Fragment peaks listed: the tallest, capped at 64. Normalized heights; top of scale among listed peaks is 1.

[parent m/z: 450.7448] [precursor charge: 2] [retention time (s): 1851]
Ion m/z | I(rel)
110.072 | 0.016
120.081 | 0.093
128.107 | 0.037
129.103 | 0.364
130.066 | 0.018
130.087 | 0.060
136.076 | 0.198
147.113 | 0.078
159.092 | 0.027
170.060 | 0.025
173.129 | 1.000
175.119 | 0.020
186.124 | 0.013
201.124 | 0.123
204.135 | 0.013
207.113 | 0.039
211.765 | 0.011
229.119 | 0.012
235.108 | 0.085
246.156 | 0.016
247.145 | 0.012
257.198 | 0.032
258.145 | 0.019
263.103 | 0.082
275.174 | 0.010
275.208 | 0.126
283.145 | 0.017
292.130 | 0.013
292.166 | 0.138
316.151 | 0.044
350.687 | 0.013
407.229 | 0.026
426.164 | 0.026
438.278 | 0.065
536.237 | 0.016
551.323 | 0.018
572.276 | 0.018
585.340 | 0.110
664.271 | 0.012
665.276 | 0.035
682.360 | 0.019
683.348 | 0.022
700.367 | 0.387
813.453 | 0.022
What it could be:
#1 SLDFYKK: near certain, 99%
PTMs: none; Theoretical neutral mass: 899.4753 Da; Mass error: -0.2 ppm; Intensity explained: 86%; Residues whose order the peaks leave open: F4-Y5
Peak labels: 120.081 = F immonium, 129.103 = y1-H2O, 130.087 = y1-NH3, 136.076 = Y immonium, 147.113 = y1, 173.129 = a2, 201.124 = b2, 229.119 = internal-LD, 235.108 = internal-DF-CO, 257.198 = y2-H2O, 263.103 = internal-DF, 275.208 = y2, 292.166 = internal-YK, 316.151 = b3, 350.687 = y5 2+, 407.229 = y6 2+, 426.164 = internal-DFY, 585.340 = y4, 682.360 = y5-H2O, 700.367 = y5, 813.453 = y6

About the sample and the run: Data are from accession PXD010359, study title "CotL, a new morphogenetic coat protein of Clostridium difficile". The specimen is from Clostridioides difficile 630. Experimental condition: strain: 630; material: spores; extract: total spore proteins, urea 8 M. Digestion protease: trypsin. Instrument used: Q Exactive HF. Fragmentation used: HCD.